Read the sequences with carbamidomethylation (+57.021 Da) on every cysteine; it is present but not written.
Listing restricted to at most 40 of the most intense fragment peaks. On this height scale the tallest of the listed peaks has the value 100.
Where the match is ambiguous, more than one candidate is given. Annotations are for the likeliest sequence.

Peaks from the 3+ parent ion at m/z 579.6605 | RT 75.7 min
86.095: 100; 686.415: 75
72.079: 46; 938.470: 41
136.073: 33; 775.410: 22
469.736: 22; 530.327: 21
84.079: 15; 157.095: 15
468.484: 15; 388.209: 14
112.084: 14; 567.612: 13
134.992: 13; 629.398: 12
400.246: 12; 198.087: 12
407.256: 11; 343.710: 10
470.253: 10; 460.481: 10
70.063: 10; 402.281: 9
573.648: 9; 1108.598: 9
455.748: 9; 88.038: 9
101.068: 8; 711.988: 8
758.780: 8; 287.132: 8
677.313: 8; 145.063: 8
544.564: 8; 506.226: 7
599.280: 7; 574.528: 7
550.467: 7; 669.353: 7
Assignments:
530.33 y4
629.40 y5 +V
686.42 y6 +G
343.71 y6²⁺
775.41 b8
388.21 b8²⁺
938.47 b9 +Y
469.74 b9²⁺
1108.60 b11 +LG
573.65 parent-H2O³⁺
157.10 int(GV)
70.06 Imm-P
72.08 Imm-V
86.10 Imm-L/I
88.04 Imm-D
136.07 Imm-Y
Putative peptide: VAVHGPVDYLGVEILR (leaning)

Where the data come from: Sample: Morus alba. Experimental condition: material: suspension culture cells; extract: total protein, phenol extraction, tryptic digest. Digestion was done with trypsin. Fragmentation: CID; instrument: 6550 iFunnel Q-TOF LC/MS.